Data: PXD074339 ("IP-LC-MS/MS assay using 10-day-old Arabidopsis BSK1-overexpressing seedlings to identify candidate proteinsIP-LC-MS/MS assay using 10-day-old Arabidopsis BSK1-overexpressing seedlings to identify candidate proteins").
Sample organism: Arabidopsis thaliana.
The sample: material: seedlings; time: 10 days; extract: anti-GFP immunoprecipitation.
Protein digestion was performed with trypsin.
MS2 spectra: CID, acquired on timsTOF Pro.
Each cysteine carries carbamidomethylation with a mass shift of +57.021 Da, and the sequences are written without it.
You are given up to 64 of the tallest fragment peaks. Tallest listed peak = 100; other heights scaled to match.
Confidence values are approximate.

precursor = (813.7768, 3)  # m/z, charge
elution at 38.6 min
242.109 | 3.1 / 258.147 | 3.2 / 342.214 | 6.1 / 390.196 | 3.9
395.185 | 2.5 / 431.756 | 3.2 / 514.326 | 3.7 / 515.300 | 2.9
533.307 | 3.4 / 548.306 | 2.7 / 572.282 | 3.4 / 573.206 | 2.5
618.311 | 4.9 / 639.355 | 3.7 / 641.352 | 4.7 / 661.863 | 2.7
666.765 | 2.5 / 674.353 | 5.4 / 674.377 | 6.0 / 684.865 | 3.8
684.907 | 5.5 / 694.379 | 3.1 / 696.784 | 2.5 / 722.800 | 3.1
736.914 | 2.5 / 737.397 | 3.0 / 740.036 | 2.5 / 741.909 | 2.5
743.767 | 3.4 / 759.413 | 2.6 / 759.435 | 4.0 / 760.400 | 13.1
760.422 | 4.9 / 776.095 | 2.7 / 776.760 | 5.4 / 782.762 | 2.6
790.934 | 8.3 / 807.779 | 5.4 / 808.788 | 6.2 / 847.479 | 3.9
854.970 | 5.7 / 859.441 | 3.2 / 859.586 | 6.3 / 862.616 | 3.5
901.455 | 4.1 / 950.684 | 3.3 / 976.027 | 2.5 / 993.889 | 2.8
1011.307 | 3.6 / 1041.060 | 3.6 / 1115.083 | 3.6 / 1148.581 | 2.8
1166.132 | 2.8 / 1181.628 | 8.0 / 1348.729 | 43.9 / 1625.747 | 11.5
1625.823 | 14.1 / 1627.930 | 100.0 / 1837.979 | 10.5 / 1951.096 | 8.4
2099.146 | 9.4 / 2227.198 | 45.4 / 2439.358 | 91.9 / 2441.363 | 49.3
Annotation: 258.15: y2-H2O; 533.31: y4; 790.93: b14²⁺; 807.78: precursor-H2O³⁺; 847.48: b15²⁺; 854.97: y15²⁺; 976.03: y17²⁺; 1041.06: y18-NH3²⁺; 1348.73: b12-H2O; 1837.98: y16; 1951.10: y17; 2227.20: y19
Top candidate: LVEFLEKPHATTDVLVNEKEK [90%]
Mods: none
Elemental formula: C110H179N27O35
Monoisotopic mass: 2438.3057 Da
Explained intensity: 24%
Bond coverage: 7 of 20
Neutral mass: 2438.309 Da